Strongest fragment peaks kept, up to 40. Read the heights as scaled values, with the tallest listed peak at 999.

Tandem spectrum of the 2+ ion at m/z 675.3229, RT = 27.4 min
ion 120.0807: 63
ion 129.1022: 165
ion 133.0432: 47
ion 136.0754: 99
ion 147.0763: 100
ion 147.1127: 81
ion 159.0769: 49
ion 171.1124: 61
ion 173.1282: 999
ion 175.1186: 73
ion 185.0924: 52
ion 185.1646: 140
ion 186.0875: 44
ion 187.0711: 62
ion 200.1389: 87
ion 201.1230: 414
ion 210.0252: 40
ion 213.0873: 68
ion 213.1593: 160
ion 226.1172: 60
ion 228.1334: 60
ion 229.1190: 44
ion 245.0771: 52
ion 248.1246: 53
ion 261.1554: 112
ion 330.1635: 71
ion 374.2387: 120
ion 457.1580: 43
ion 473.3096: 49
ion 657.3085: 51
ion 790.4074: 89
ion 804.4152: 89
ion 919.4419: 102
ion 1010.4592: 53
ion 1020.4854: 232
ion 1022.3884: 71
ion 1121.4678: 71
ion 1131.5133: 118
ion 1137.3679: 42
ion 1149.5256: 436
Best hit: TVETDESDVLNK
Probability: 0.99
Modified residues: none | Elemental formula: C55H92N14O25 | Theoretical neutral mass: 1348.6358 Da | Precursor error: -3.4 ppm | Matched intensity: 73% | Cleavages seen: 8 of 11 | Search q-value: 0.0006 | Order taken from the database: T1-V2, E6-D8
Fragment matches: 147.1127 [y1], 261.1554 [y2], 374.2387 [y3], 473.3096 [y4], 804.4152 [y7], 919.4419 [y8], 1020.4854 [y9], 1149.5256 [y10], 201.1230 [b2], 330.1635 [b3], 129.1022 [y1-H2O], 1131.5133 [y10-H2O], 173.1282 [a2], 185.1646 [VL-CO internal], 200.1389 [LN-CO internal], 213.1593 [VL internal], 228.1334 [LN internal], 229.1190 [VE internal], 245.0771 [DE internal]

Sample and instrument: The digest was prepared with trypsin. Acquired with HCD fragmentation.